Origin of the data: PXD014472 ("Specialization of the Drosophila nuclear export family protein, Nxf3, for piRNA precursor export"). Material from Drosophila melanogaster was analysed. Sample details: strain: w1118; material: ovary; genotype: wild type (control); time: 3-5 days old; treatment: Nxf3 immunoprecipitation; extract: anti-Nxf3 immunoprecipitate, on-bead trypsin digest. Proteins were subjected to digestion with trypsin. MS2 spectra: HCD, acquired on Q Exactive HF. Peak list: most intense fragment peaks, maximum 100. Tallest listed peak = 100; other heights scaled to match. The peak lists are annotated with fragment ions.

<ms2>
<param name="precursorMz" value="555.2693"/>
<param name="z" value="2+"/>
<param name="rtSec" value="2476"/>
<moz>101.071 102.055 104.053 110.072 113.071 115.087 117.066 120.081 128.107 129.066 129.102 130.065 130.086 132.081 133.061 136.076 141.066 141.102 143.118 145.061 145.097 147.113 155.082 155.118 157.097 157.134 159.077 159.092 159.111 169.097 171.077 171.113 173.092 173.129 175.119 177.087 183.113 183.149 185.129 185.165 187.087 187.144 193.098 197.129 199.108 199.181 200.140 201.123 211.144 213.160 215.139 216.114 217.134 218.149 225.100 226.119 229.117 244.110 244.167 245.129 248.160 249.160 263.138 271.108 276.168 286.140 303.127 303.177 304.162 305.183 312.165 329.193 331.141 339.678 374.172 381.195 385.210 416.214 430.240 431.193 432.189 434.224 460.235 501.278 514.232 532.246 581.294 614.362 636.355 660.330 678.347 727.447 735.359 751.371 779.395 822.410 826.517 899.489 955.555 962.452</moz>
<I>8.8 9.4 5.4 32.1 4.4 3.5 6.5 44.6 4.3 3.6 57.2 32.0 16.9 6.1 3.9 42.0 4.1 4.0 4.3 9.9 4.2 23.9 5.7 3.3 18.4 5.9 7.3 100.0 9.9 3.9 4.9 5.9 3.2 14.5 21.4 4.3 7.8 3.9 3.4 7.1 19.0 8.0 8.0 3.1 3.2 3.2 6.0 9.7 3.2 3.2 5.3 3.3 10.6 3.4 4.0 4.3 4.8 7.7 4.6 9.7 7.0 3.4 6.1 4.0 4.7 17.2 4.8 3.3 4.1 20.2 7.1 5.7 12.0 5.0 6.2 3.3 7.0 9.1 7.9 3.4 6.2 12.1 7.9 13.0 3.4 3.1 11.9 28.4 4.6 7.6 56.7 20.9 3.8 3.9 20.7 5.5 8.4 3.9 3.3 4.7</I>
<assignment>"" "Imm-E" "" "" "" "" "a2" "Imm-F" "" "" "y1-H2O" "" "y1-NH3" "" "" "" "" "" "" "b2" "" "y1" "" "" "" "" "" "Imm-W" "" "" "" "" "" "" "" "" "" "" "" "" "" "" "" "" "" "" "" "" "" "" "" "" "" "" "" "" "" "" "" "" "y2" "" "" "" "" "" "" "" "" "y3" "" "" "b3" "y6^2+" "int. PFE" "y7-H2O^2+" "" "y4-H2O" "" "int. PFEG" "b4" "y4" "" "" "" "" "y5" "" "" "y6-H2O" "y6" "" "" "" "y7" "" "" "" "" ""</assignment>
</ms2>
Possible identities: {"SGWTPFEGTK": "99%"}
Elemental formula: C51H72N12O16; Calculated monoisotopic mass: 1108.5189 Da; Mass error: +4.6 ppm; Bond coverage: 8 of 9; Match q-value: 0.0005